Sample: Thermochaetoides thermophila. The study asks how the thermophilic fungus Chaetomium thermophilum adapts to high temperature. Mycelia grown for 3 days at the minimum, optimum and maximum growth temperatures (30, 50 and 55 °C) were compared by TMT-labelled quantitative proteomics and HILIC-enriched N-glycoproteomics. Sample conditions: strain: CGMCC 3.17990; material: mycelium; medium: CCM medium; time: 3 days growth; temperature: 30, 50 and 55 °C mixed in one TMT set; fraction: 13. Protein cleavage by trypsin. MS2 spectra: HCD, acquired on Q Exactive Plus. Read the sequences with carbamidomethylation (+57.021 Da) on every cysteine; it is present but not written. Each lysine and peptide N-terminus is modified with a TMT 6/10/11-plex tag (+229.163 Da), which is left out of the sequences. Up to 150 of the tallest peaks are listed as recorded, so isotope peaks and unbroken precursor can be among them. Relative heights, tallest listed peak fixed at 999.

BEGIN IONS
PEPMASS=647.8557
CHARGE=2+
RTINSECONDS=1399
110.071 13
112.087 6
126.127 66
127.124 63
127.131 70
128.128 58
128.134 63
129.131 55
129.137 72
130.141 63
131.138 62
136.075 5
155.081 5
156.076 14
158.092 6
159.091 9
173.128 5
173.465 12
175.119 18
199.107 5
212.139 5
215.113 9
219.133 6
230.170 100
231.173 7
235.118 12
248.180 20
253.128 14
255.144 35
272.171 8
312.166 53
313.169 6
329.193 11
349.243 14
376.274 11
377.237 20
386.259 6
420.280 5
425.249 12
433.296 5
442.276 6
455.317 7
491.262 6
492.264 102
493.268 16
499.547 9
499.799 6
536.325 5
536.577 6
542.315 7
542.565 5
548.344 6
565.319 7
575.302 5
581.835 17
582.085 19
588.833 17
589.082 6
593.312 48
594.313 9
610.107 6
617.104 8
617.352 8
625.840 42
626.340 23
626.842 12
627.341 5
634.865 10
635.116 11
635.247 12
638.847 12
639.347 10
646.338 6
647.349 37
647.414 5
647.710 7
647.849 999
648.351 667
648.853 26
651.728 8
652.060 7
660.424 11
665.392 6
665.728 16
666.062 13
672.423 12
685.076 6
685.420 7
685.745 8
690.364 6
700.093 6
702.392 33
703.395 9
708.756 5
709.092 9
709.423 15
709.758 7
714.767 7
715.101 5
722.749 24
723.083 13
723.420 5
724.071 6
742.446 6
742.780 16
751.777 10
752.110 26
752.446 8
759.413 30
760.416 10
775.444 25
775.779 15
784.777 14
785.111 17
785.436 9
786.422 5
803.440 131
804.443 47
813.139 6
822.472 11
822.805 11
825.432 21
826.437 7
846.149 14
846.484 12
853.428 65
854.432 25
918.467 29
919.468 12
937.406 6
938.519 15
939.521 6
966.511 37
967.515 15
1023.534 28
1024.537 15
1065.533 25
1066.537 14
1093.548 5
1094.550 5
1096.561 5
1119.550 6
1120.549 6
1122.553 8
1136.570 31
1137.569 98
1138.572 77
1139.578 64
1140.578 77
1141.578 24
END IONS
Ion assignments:
175.119 y1
272.171 y2
329.193 y3
442.276 y4
702.392 y6
803.440 y7
918.467 y8
377.237 b1
492.264 b2
593.312 b3
690.364 b4
853.428 b5
966.511 b6
1023.534 b7
158.092 y1-NH3
255.144 y2-NH3
312.166 y3-NH3
425.249 y4-NH3
785.436 y7-H2O
575.302 b3-H2O
349.243 a1
565.319 a3
825.432 a5
938.519 a6
638.847 prec-H2O^2
647.849 prec^2
112.087 imm(R-NH3)
136.075 imm(Y)
230.170 tag ion
126.127 reporter ion
127.124 reporter ion
127.131 reporter ion
128.128 reporter ion
128.134 reporter ion
129.131 reporter ion
129.137 reporter ion
130.141 reporter ion
131.138 reporter ion
231.173 tag ion isotope
313.169 y3-NH3 isotope
493.268 b2 isotope
594.313 b3 isotope
639.347 prec-H2O^2 isotope
648.351 prec^2 isotope
648.853 prec^2 2nd isotope
703.395 y6 isotope
804.443 y7 isotope
826.437 a5 isotope
854.432 b5 isotope
919.468 y8 isotope
939.521 a6 isotope
967.515 b6 isotope
1024.537 b7 isotope
Candidates:
  FDTPYLGPR, highly likely
Mods: only the fixed ones; Formula: C58[13C]4H92N13[15N]O16; Mass error: +3.7 ppm; Matched intensity: 71%; Protein: Protein kinase C-like (CTHT_0037100, G0S7P8); Protein positions: 133-141; Species: Chaetomium thermophilum; Order not fixed by the main ion series: none